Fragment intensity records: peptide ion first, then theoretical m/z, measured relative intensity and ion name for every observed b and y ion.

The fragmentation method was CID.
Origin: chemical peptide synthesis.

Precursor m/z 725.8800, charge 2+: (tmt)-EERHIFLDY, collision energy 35
BEGIN PEAKS
359.213	20 <b1>,
391.211	20 <b4 2+>,
447.753	30 <b5 2+>,
488.255	30 <b2>,
521.288	80 <b6 2+>,
577.830	140 <b7 2+>,
635.343	1000 <b8 2+>,
644.357	340 <b3>,
670.345	30 <y5>,
781.415	10 <b4>,
807.404	10 <y6>,
894.500	20 <b5>,
963.505	20 <y7>,
1092.547	20 <y8>
END PEAKS

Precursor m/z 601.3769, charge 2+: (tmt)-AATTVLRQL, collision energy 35
BEGIN PEAKS
260.160	16 <y2>,
301.207	159 <b1>,
372.244	95 <b2>,
416.262	32 <y3>,
471.800	793 <b7 2+>,
473.292	79 <b3>,
529.346	63 <y4>,
535.830	1000 <b8 2+>,
574.340	143 <b4>,
628.414	32 <y5>,
673.408	492 <b5>,
729.462	111 <y6>,
786.492	302 <b6>,
830.509	190 <y7>,
901.547	286 <y8>,
942.593	32 <b7>
END PEAKS

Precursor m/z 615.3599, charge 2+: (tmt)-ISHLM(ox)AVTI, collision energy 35
BEGIN PEAKS
233.150	20 <y2>,
340.718	30 <b4 2+>,
414.236	280 <b5 2+>,
449.755	810 <b6 2+>,
499.289	1000 <b7 2+>,
549.813	240 <b8 2+>,
550.291	190 <y5>,
567.345	60 <b3>,
680.429	60 <b4>,
827.465	40 <b5>,
898.502	20 <b6>,
997.570	40 <b7>
END PEAKS

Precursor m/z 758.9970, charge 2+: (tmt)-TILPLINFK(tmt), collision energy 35
BEGIN PEAKS
331.218	140 <b1>,
376.276	70 <y1>,
444.302	380 <b2>,
480.808	20 <y6 2+>,
523.344	90 <y2>,
557.386	690 <b3>,
637.387	190 <y3>,
654.439	20 <b4>,
750.471	210 <y4>,
767.523	70 <b5>,
863.555	40 <y5>,
880.607	100 <b6>,
960.608	1000 <y6>,
994.650	50 <b7>,
1073.692	220 <y7>,
1141.718	40 <b8>,
1186.776	100 <y8>
END PEAKS

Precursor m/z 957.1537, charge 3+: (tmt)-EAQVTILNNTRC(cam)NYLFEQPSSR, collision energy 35
BEGIN PEAKS
359.213	157 <b1>,
430.250	137 <b2>,
446.236	157 <y4>,
558.308	274 <b3>,
574.294	353 <y5>,
620.801	39 <y10 2+>,
657.377	196 <b4>,
700.817	20 <y11 2+>,
703.337	118 <y6>,
735.417	157 <b11 2+>,
758.425	235 <b5>,
778.867	98 <y12 2+>,
815.433	39 <b12 2+>,
829.391	78 <y13 2+>,
850.405	196 <y7>,
871.509	196 <b6>,
872.454	294 <b13 2+>,
886.413	137 <y14 2+>,
943.434	137 <y15 2+>,
963.489	59 <y8>,
984.593	118 <b7>,
999.976	137 <y16 2+>,
1010.528	255 <b15 2+>,
1056.518	118 <y17 2+>,
1084.062	235 <b16 2+>,
1098.636	118 <b8>,
1107.042	314 <y18 2+>,
1126.553	177 <y9>,
1148.583	1000 <b17 2+>,
1156.576	98 <y19 2+>,
1212.679	549 <b9>,
1220.605	157 <y20 2+>,
1240.596	78 <y10>,
1256.124	608 <y21 2+>,
1313.726	98 <b10>,
1348.171	314 <b21 2+>,
1400.626	98 <y11>
END PEAKS

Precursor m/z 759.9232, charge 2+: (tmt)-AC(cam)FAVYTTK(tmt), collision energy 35
BEGIN PEAKS
301.207	150 <b1>,
376.276	230 <y1>,
461.238	240 <b2>,
477.323	250 <y2>,
578.371	480 <y3>,
608.306	340 <b3>,
679.344	770 <b4>,
741.434	1000 <y4>,
778.412	740 <b5>,
840.503	430 <y5>,
911.540	430 <y6>,
941.475	360 <b6>,
1042.523	200 <b7>,
1058.608	280 <y7>,
1143.571	60 <b8>,
1218.639	310 <y8>
END PEAKS

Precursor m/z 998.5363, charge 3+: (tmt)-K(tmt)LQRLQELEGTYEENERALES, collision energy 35
BEGIN PEAKS
414.789	30 <b3 2+>,
492.840	91 <b4 2+>,
538.746	30 <y9 2+>,
549.382	91 <b5 2+>,
575.315	273 <y5>,
587.428	151 <b1>,
613.411	151 <b6 2+>,
670.802	121 <y11 2+>,
677.932	666 <b7 2+>,
699.313	30 <y12 2+>,
700.512	91 <b2>,
704.357	151 <y6>,
734.474	424 <b8 2+>,
763.834	151 <y13 2+>,
798.995	1000 <b9 2+>,
818.400	394 <y7>,
820.376	121 <y14 2+>,
827.506	273 <b10 2+>,
828.571	121 <b3>,
878.030	455 <b11 2+>,
884.897	61 <y15 2+>,
947.443	575 <y8>,
948.927	636 <y16 2+>,
959.562	333 <b12 2+>,
984.672	121 <b4>,
1024.083	697 <b13 2+>,
1076.485	151 <y9>,
1088.604	455 <b14 2+>,
1097.756	91 <b5>,
1145.626	333 <b15 2+>,
1147.548	61 <y19 2+>,
1204.090	182 <y20 2+>,
1210.147	394 <b16 2+>,
1225.814	30 <b6>,
1239.549	212 <y10>,
1288.198	61 <b17 2+>,
1323.716	61 <b18 2+>,
1340.596	91 <y11>,
1354.857	61 <b7>,
1380.258	151 <b19 2+>,
1397.618	697 <y12>,
1467.941	61 <b8>,
1526.661	121 <y13>,
1596.984	30 <b9>,
1639.745	151 <y14>
END PEAKS

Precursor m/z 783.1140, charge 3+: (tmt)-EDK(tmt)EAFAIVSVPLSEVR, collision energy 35
BEGIN PEAKS
274.187	100 <y2>,
350.703	10 <y6 2+>,
359.213	30 <b1>,
416.252	30 <b3 2+>,
474.240	220 <b2>,
480.774	190 <b4 2+>,
490.262	30 <y4>,
516.292	230 <b5 2+>,
589.827	390 <b6 2+>,
603.346	40 <y5>,
625.345	950 <b7 2+>,
681.887	910 <b8 2+>,
694.401	20 <y13 2+>,
700.399	920 <y6>,
731.421	1000 <b9 2+>,
758.922	10 <y14 2+>,
774.937	240 <b10 2+>,
799.467	160 <y7>,
824.472	90 <b11 2+>,
872.998	20 <b12 2+>,
886.499	640 <y8>,
929.540	40 <b13 2+>,
937.551	350 <y15 2+>,
960.540	20 <b4>,
973.056	20 <b14 2+>,
985.568	530 <y9>,
995.065	80 <y16 2+>,
1031.577	20 <b5>,
1037.577	110 <b15 2+>,
1087.111	50 <b16 2+>,
1098.652	230 <y10>,
1169.689	140 <y11>,
1178.646	30 <b6>,
1249.683	40 <b7>,
1316.757	50 <y12>,
1362.767	30 <b8>,
1387.794	50 <y13>,
1461.835	10 <b9>
END PEAKS

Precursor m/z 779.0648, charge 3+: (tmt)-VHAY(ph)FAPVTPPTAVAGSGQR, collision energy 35
BEGIN PEAKS
390.686	20 <b4 2+>,
447.231	30 <y4>,
464.220	80 <b5 2+>,
466.298	20 <b2>,
472.251	40 <y10 2+>,
499.739	240 <b6 2+>,
504.252	80 <y5>,
520.778	1000 <y11 2+>,
537.335	30 <b3>,
548.265	130 <b7 2+>,
571.302	190 <y12 2+>,
575.290	80 <y6>,
597.799	160 <b8 2+>,
648.323	370 <b9 2+>,
669.362	470 <y14 2+>,
674.358	80 <y7>,
696.849	90 <b10 2+>,
704.881	30 <y15 2+>,
745.395	70 <y8>,
831.418	20 <b13 2+>,
846.443	40 <y9>,
880.952	90 <b14 2+>,
899.930	10 <y17 2+>,
916.471	90 <b15 2+>,
927.433	30 <b5>,
943.496	150 <y10>,
944.982	80 <b16 2+>,
998.470	500 <b6>,
1017.008	10 <b18 2+>,
1040.548	650 <y11>,
1081.038	20 <b19 2+>,
1095.523	10 <b7>,
1141.596	170 <y12>,
1194.591	90 <b8>,
1240.664	20 <y13>,
1295.639	260 <b9>,
1337.717	50 <y14>
END PEAKS

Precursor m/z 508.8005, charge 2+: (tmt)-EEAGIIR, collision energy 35
BEGIN PEAKS
175.119	380 <y1>,
265.176	20 <y5 2+>,
288.203	50 <y2>,
329.698	30 <y6 2+>,
359.213	200 <b1>,
401.287	40 <y3>,
458.309	120 <y4>,
488.255	850 <b2>,
529.346	410 <y5>,
559.292	110 <b3>,
616.314	360 <b4>,
658.388	240 <y6>,
729.398	1000 <b5>,
842.482	620 <b6>
END PEAKS

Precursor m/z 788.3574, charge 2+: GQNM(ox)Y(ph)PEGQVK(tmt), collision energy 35
BEGIN PEAKS
376.276	330 <y1>,
443.763	10 <y6 2+>,
447.166	30 <b4>,
475.344	170 <y2>,
565.278	30 <y7 2+>,
603.403	60 <y3>,
638.796	150 <y8 2+>,
660.424	170 <y4>,
690.195	380 <b5>,
695.817	560 <y9 2+>,
759.847	50 <y10 2+>,
886.520	1000 <y6>,
916.291	80 <b7>,
973.312	30 <b8>,
1101.371	60 <b9>,
1129.549	150 <y7>,
1200.439	170 <b10>,
1276.585	40 <y8>
END PEAKS

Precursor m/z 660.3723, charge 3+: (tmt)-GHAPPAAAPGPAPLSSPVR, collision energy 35
BEGIN PEAKS
296.674	40 <b4 2+>,
378.224	30 <y7 2+>,
380.719	130 <b6 2+>,
416.237	450 <b7 2+>,
424.251	20 <b2>,
451.756	800 <b8 2+>,
462.269	90 <y9 2+>,
495.288	140 <b3>,
500.282	30 <b9 2+>,
528.793	170 <b10 2+>,
539.306	1000 <y11 2+>,
545.304	20 <y5>,
574.825	120 <y12 2+>,
612.838	150 <b12 2+>,
717.906	20 <b14 2+>,
742.915	80 <y16 2+>,
755.441	120 <y7>,
760.430	10 <b6>,
778.433	10 <y17 2+>,
804.938	10 <b16 2+>,
831.467	50 <b7>,
902.505	570 <b8>,
923.531	150 <y9>,
980.552	40 <y10>,
1056.579	20 <b10>,
1077.605	450 <y11>,
1148.642	30 <y12>,
1219.679	10 <y13>
END PEAKS